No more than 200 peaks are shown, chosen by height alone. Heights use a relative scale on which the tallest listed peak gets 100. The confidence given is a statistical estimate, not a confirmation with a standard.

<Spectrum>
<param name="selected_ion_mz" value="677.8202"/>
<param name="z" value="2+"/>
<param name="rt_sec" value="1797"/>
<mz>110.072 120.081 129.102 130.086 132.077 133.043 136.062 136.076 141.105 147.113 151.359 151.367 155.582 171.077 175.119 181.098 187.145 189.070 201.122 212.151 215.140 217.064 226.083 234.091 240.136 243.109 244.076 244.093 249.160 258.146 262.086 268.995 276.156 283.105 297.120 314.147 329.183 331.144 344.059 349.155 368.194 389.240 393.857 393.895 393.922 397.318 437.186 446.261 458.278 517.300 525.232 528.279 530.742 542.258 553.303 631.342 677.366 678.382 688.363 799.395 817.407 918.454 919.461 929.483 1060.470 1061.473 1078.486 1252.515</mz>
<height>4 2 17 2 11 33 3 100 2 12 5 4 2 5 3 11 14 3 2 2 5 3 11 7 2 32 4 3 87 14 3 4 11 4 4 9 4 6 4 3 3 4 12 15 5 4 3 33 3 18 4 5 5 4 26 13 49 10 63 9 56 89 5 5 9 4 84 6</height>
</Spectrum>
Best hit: LYC[+57.0215]TEGNAGIEK (99%)
Modified residues: carbamidomethylation on C3
Chemical formula: C57H91N15O21S
Precursor error: +1.8 ppm
Bonds covered: 10 of 11
From protein: Phosphoribosylamine--glycine ligase (purD, A0A0B7GZP3)
Neutral mass: 1353.626 Da
Residues whose order the peaks leave open: L1-Y2
Assigned peaks: y1-H2O (129.102); y1-NH3 (130.086); Imm-C(cam) (133.043); Imm-Y (136.076); y1 (147.113); int C[+57.0215]T-CO (234.091); int GNA (243.109); int C[+57.0215]T-H2O (244.076); a2 (249.160); y2-H2O (258.146); int C[+57.0215]T (262.086); y2 (276.156); y3 (389.240); b3 (437.186); y4 (446.261); y5 (517.300); y10-H2O^2 (530.742); y6 (631.342); y7 (688.363); y8-H2O (799.395); y8 (817.407); y9 (918.454); y9+i (919.461); y10-H2O (1060.470); y10-H2O+i (1061.473); y10 (1078.486)

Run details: Proteolysis: trypsin. Acquisition was done on Q Exactive.